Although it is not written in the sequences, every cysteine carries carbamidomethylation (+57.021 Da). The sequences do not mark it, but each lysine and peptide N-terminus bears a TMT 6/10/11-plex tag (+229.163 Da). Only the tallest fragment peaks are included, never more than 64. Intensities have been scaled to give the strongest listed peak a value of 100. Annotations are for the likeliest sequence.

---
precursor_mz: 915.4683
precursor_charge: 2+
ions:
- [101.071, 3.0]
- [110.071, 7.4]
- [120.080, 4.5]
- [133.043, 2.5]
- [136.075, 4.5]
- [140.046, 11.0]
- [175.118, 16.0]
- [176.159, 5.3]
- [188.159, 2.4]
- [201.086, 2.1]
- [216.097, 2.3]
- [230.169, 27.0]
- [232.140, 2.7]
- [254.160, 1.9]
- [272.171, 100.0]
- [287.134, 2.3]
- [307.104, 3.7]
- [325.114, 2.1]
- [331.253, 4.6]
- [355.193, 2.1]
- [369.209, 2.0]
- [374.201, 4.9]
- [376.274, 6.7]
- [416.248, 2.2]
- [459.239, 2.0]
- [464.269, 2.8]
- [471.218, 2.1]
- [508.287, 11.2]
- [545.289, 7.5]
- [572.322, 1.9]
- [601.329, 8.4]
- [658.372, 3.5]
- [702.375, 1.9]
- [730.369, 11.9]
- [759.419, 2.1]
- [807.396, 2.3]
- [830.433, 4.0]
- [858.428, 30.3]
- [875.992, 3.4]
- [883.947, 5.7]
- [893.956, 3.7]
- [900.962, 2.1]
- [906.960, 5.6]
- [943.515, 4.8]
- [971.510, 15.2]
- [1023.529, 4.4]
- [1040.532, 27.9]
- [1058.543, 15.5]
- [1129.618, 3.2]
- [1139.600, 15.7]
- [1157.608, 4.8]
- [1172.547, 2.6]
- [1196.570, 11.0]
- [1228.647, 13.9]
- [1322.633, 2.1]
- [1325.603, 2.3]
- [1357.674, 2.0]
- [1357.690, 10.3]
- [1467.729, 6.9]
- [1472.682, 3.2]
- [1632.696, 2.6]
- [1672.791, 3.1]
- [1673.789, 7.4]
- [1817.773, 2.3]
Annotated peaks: 230.169 [intact tag]; 175.118 [y1]; 508.287 [y4]; 545.289 [b2]; 906.960 [precursor-17^2]; 136.075 [Y immonium]; 1023.529 [b6]; 658.372 [b3]; 1172.547 [y10]; 807.396 [y7]; 416.248 [b1]; 759.419 [b4]; 1322.633 [b9]
Candidate: WEITYTPSN[Deamidated]GYLR (confidence 0.75)
Neutral mass: 1828.922 Da

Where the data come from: Species: Nematostella vectensis. Experimental condition: material: decellularized mesoglea (extracellular matrix). Digestion of the proteins employed trypsin. Acquisition was done on Q Exactive.